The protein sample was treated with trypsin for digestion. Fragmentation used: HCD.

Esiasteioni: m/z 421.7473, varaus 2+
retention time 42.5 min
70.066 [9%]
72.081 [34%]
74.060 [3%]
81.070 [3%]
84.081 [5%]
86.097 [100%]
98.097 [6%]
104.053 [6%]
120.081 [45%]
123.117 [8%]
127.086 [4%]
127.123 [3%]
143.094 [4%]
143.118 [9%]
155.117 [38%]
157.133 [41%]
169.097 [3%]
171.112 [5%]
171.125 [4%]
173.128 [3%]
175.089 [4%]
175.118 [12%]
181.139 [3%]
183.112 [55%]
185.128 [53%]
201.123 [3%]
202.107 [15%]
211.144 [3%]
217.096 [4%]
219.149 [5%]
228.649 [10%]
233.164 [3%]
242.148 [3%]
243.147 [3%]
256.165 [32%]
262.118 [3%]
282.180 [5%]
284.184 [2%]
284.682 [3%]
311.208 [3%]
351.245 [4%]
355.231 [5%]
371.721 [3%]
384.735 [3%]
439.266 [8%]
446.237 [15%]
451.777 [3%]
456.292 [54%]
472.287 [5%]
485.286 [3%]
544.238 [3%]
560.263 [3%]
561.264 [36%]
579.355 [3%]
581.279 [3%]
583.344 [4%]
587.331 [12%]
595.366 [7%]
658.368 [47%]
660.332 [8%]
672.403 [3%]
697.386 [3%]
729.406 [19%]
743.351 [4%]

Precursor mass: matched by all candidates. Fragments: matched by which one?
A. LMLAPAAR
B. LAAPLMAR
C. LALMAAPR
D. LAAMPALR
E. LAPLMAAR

Answer: D
Count of matched b and y ions: 4 for A, 6 for B, 4 for C, 8 for D and 5 for E.

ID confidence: 0.90
Annotated peaks:
immonium P 70.07
immonium L/I 86.10
immonium M 104.05
a2 157.13
PA internal 169.10
y1 175.12
b2 185.13
y4²⁺ 228.65
b3 256.17
PAL internal 282.18
y4-NH3 439.27
y4 456.29
y5 587.33
y6 658.37
y7 729.41